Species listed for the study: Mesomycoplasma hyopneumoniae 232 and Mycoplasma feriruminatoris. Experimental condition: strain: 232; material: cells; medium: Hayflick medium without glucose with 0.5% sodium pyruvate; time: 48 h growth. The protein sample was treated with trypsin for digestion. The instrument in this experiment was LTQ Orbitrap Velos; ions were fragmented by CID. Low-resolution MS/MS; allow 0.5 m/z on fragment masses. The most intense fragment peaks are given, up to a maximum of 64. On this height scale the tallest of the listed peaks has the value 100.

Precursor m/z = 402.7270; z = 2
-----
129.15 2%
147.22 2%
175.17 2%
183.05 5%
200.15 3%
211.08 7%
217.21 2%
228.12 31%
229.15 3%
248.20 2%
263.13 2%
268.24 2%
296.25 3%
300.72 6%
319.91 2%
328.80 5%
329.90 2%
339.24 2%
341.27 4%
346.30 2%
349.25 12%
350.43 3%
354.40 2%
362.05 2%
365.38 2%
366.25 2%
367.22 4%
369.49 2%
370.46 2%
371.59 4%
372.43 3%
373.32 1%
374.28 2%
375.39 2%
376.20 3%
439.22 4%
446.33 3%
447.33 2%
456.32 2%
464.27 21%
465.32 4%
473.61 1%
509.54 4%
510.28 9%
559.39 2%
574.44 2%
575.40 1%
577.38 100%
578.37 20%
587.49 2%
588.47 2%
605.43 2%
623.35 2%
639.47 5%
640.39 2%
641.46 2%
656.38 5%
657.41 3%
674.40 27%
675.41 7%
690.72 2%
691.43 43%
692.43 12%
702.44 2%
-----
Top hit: INLDTTK
Confidence: 0.99
Alternative assignments: none found
Mods: none
Chemical formula: C34H61N9O13
Theoretical neutral mass: 803.4389 Da
Precursor mass error: +0.7 ppm
Bonds covered: 4 of 6
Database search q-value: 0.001
Taxon: Mesomycoplasma hyopneumoniae
Precursor neutral mass: 803.439 Da
Residues the ladder does not order: T5-K7
Peak assignments:
577.38 y5
691.43 y6
228.12 b2
674.40 y6-17
464.27 y4
578.37 y5 isotope
692.43 y6 isotope
349.25 y3
211.08 b2-17
675.41 y6-17 isotope
439.22 b4-17
341.27 b3
465.32 y4 isotope
446.33 y4-18
200.15 a2
350.43 y3 isotope
346.30 y6^2+
129.15 y1-18